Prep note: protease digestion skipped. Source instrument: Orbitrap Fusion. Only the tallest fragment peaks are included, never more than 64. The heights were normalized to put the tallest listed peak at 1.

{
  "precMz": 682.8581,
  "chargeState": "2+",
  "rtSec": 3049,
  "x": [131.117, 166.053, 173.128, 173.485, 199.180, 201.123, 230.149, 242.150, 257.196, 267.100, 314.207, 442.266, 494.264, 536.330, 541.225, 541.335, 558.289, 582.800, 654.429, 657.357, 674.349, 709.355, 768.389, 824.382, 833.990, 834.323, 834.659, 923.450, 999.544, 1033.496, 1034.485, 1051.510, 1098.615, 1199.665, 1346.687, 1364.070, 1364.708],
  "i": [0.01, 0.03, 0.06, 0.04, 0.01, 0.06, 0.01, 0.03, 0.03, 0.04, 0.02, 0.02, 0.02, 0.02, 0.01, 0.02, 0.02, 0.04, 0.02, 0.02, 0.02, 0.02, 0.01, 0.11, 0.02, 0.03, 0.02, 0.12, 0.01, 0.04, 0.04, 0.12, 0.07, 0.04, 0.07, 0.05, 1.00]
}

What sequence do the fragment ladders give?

The precursor, m/z 682.8581 with charge state 2+, has neutral mass 1363.702 Da.

For the y series, read from the C-terminus and start from water plus a proton (19.018):
y1 166.053: +147.035 = M(+15.99)
y2 267.100: +101.047 = T
y4 494.264: +227.164 = a gap that may be K + V (this step gives no order)
y6 709.355: +215.091 = a gap that may be N + T, or Q + S (this step gives no order)
y7 824.382: +115.027 = D
y8 923.450: +99.068 = V
y9 1051.510: +128.060 = Q
Mass difference, last y ion to MH+: 313.20 = a gap, left open

With a proton (1.007) as the starting point, the b ladder from the N-terminus reads:
b2 201.123: +200.116 = a gap that may be L/I + S, or T + V (this step gives no order)
b3 314.207: +113.084 = L/I
b4 442.266: +128.059 = Q
b5 541.335: +99.069 = V
b(n) 999.544: +458.209 = a gap, left open
b(n) 1098.615: +99.071 = V
b(n) 1199.665: +101.050 = T
From: last b ion; to: whole peptide (MH+ - H2O); difference: 147.03 = M(+15.99)

Joining the ladders at b 999.544 and y 494.264: 128.09 = K

Combined: [200.116]LQVD[215.091]KVTM[Oxidation]. These steps give only the mass of each gap. I and L are not distinguished.

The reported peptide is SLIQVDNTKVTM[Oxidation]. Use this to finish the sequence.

The gap of 200.116 is SL, calculated 200.116.
The gap of 215.091 is NT, calculated 215.091.
Whole peptide: calculated 1363.702 Da, measured 1363.702.

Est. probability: 99%
Marked peaks:
166.05,y(1) +M[Oxidation]
267.10,y(2) +T
494.26,y(4) +KV
709.36,y(6) +NT
824.38,y(7) +D
923.45,y(8) +V
1051.51,y(9) +Q
582.80,y(10)^2 +I
201.12,b(2) +SL
314.21,b(3) +I
442.27,b(4) +Q
541.34,b(5) +V
999.54,b(9)
1098.62,b(10) +V
1199.67,b(11) +T
1033.50,y(9)-18
1034.49,y(9)-17
173.13,a(2)
674.35,prec-17^2
1364.71,prec